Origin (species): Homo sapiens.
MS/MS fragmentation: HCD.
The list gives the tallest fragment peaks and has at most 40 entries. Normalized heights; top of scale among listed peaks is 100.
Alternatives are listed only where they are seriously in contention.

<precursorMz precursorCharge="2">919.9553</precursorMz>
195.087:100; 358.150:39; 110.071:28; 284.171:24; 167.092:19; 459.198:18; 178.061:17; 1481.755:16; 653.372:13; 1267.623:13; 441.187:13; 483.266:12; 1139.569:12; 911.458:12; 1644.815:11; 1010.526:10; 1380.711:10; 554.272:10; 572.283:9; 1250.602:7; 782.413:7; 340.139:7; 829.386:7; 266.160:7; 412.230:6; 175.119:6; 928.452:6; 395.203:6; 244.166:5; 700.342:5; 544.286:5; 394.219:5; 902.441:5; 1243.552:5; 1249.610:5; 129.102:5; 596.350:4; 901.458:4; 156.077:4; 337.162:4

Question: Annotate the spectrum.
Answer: 284.171 is y2; 412.230 is y3; 483.266 is y4; 596.350 is y5; 653.372 is y6; 782.413 is y7; 911.458 is y8; 1010.526 is y9; 1139.569 is y10; 1267.623 is y11; 1380.711 is y12; 1481.755 is y13; 1644.815 is y14; 195.087 is b2; 358.150 is b3; 459.198 is b4; 572.283 is b5; 700.342 is b6; 829.386 is b7; 928.452 is b8; 1243.552 is b11; 129.102 is y1-H2O; 266.160 is y2-H2O; 394.219 is y3-H2O; 395.203 is y3-NH3; 1249.610 is y11-H2O; 1250.602 is y11-NH3; 340.139 is b3-H2O; 441.187 is b4-H2O; 554.272 is b5-H2O; 167.092 is a2; 544.286 is a5; 337.162 is int AQH; 110.071 is Imm-H

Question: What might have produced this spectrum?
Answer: {"GHYTLQEVEEGLAQHK": "confident, 99%"}

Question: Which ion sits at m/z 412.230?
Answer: The signal at m/z 412.230 corresponds to y3, namely the last 3 residues (QHK), charge 1+.

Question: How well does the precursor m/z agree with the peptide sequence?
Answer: The m/z should be 919.9552 in theory, so the error is +0.1 ppm.